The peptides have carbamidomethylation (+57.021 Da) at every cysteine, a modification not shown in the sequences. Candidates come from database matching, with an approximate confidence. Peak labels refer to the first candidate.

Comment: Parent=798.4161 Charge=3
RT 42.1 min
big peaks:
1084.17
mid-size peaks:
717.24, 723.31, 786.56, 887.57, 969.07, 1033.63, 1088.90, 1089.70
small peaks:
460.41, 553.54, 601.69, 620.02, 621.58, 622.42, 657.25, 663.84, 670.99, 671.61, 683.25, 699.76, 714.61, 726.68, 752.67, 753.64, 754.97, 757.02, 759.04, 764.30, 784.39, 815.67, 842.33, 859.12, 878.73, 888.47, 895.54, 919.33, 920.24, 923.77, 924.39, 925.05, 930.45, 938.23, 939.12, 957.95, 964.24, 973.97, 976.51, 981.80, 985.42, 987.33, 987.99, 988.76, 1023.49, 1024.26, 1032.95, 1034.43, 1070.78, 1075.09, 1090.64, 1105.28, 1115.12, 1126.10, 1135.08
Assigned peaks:
m/z 887.57: y15++
m/z 969.07: y16++ +Y
m/z 1033.63: y17++ +E
m/z 1084.17: y18++ +T
m/z 723.31: y18+++
m/z 764.30: b7
m/z 717.24: y18-H2O+++
Possible identities:
#1 LLTEYGSIENLYEHVDELKK (prob. 90%)
Mods: none | Theoretical neutral mass: 2392.2162 Da | Error: +4.3 ppm | Explained intensity: 50% | Cleavages seen: 5 of 19 | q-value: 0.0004 | Precursor neutral mass: 2392.226 Da

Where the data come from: Sample: Trichococcus patagoniensis. Sample details: strain: DSM 18806T; material: cells; treatment: growth at 30 °C; extract: French press lysate, in-gel tryptic digest; fraction: gel slice a. Proteins were proteolysed with trypsin. Setup: LTQ Orbitrap, CID. Low-resolution MS/MS; allow 0.5 m/z on fragment masses.